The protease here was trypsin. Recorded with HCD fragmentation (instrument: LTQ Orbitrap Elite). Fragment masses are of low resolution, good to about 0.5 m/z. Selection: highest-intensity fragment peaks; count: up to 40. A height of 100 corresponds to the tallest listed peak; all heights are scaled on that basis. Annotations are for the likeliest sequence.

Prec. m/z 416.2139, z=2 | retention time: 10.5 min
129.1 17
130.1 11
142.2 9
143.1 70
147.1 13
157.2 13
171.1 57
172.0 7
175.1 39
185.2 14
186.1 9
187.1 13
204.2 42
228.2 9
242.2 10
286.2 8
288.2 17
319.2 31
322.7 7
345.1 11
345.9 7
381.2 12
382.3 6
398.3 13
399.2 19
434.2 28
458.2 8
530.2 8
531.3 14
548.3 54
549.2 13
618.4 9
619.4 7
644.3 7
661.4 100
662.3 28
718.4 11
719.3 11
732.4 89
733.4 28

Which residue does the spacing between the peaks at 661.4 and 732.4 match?
The spacing comes out at 71.0. That corresponds to alanine (A), residue mass 71.0.

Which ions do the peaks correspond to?
147.1,y1+ +K
204.2,y2+ +G
319.2,y3+ +D
434.2,y4+ +D
548.3,y5+ +N
661.4,y6+ +L
732.4,y7+ +A
171.1,b2+ +VA
398.3,b4+ +LN
129.1,y1-H2O+
187.1,y2-NH3+
530.2,y5-H2O+
644.3,y6-NH3+
381.2,b4-NH3+
143.1,a2+
549.2,y5+ 13C
662.3,y6+ 13C
733.4,y7+ 13C

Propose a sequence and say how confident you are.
{"VALNDDGK": 0.99}

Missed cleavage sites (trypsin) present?
No, none.

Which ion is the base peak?
That's y6+ at m/z 661.4, in other words the last 6 residues (LNDDGK), charge 1+.